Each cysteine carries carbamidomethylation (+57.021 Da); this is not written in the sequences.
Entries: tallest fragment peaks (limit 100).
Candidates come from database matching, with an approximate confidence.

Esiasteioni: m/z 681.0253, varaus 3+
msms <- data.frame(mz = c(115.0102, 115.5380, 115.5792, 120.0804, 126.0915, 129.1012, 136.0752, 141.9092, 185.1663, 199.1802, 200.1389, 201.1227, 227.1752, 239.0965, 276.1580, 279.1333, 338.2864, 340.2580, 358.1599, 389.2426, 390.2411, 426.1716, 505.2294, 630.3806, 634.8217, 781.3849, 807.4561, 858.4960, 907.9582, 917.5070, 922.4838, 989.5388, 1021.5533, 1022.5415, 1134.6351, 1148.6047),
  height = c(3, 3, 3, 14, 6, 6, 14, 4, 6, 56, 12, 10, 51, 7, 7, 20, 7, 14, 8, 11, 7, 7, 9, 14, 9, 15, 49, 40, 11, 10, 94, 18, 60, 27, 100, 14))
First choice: IIYFDELSAMDLLQIEK
Posterior probability: 0.99
Calculated monoisotopic mass: 2040.0489 Da | Share of listed intensity explained: 37% | Measured neutral mass: 2040.054 Da | Order taken from the database: F4-E6, L7-A9, D11-L12, L13-Q14, E16-K17
Identified fragments:
m/z 276.1580: y2
m/z 389.2426: y3
m/z 630.3806: y5
m/z 858.4960: y7
m/z 989.5388: y8
m/z 907.9582: y15^2
m/z 227.1752: b2
m/z 390.2411: b3
m/z 781.3849: b6
m/z 199.1802: a2
m/z 426.1716: YFD internal
m/z 505.2294: FDEL internal
m/z 120.0804: immonium F
m/z 136.0752: immonium Y

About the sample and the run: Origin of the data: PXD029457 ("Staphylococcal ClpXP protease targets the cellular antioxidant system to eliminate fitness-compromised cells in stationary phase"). The sample was sourced from Staphylococcus aureus. Digested with trypsin. Acquisition instrument: Orbitrap Fusion Lumos.